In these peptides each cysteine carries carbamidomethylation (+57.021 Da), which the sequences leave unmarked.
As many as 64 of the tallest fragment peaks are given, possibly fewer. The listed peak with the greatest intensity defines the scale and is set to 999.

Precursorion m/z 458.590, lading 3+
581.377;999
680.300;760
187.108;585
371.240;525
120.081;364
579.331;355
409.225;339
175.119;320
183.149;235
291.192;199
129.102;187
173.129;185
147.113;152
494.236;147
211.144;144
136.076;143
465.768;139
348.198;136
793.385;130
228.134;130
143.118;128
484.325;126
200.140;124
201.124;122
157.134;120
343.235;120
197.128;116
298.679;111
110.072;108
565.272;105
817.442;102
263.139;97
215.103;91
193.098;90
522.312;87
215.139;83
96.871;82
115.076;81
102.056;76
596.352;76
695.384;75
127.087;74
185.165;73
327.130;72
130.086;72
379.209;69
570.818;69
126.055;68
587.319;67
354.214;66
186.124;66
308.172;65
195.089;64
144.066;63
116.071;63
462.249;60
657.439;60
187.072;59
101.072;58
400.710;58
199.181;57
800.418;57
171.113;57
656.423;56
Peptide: HGLADADLPLPVR (secure)
Calculated mass: 1372.7463 Da
Explained intensity: 38%
Bond coverage: 10 of 12
Neutral mass: 1372.748 Da
Order not fixed by the main ion series: H1-G2, P11-V12
Peak annotations:
Imm-H 110.072
y_1 175.119
y_3^2 186.124
b_2 195.089
y_5^2 291.192
b_3 308.172
y_3-17 354.214
y_3 371.240
b_4 379.209
y_4 484.325
b_5 494.236
b_6 565.272
y_5 581.377
b_7 680.300
b_8 793.385

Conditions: Sample details: organism: Synechococcus; treatment: cyanophage infection. Protein digestion was performed with trypsin. Measured on Q Exactive (HCD).